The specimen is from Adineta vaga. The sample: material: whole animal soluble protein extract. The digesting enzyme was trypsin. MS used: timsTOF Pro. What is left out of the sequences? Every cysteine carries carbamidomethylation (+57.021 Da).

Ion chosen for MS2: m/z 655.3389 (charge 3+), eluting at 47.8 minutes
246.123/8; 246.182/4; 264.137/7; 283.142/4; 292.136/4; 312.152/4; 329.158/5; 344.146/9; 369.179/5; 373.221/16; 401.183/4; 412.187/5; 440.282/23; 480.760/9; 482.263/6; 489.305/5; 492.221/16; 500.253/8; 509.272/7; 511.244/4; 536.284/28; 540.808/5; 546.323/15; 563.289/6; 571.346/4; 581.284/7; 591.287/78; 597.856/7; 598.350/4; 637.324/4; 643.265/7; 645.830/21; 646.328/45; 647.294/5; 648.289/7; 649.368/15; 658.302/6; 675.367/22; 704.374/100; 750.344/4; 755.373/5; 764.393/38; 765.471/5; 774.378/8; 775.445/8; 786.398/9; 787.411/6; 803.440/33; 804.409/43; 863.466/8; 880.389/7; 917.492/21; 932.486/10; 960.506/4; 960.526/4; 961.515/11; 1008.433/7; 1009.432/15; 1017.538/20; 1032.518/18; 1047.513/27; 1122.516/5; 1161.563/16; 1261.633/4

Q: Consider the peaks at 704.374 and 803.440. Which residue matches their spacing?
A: The difference is 99.066, which corresponds to valine (V), residue mass 99.068.

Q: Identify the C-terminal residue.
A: K, that is, lysine.

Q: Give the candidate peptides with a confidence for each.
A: RGDYVLVEDIEEGDKVK (0.99)

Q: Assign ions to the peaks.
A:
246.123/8 ?; 246.182/4 y2; 264.137/7 ?; 283.142/4 ?; 292.136/4 ?; 312.152/4 ?; 329.158/5 b3; 344.146/9 VED internal; 369.179/5 ?; 373.221/16 ?; 401.183/4 ?; 412.187/5 ?; 440.282/23 ?; 480.760/9 ?; 482.263/6 ?; 489.305/5 y4; 492.221/16 b4; 500.253/8 ?; 509.272/7 ?; 511.244/4 ?; 536.284/28 ?; 540.808/5 ?; 546.323/15 y5; 563.289/6 a5; 571.346/4 ?; 581.284/7 y10++; 591.287/78 b5; 597.856/7 ?; 598.350/4 ?; 637.324/4 ?; 643.265/7 ?; 645.830/21 ?; 646.328/45 ?; 647.294/5 ?; 648.289/7 ?; 649.368/15 ?; 658.302/6 ?; 675.367/22 y6; 704.374/100 b6; 750.344/4 ?; 755.373/5 ?; 764.393/38 ?; 765.471/5 ?; 774.378/8 ?; 775.445/8 a7; 786.398/9 y7-H2O; 787.411/6 ?; 803.440/33 b7; 804.409/43 y7; 863.466/8 ?; 880.389/7 ?; 917.492/21 y8; 932.486/10 b8; 960.506/4 ?; 960.526/4 ?; 961.515/11 ?; 1008.433/7 ?; 1009.432/15 ?; 1017.538/20 ?; 1032.518/18 y9; 1047.513/27 b9; 1122.516/5 ?; 1161.563/16 y10; 1261.633/4 ?

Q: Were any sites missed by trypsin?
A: 2; cleavage was missed after R1 and K15.

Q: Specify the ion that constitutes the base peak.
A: The peak at m/z 704.374 is b6: the first 6 residues (RGDYVL), charge 1+.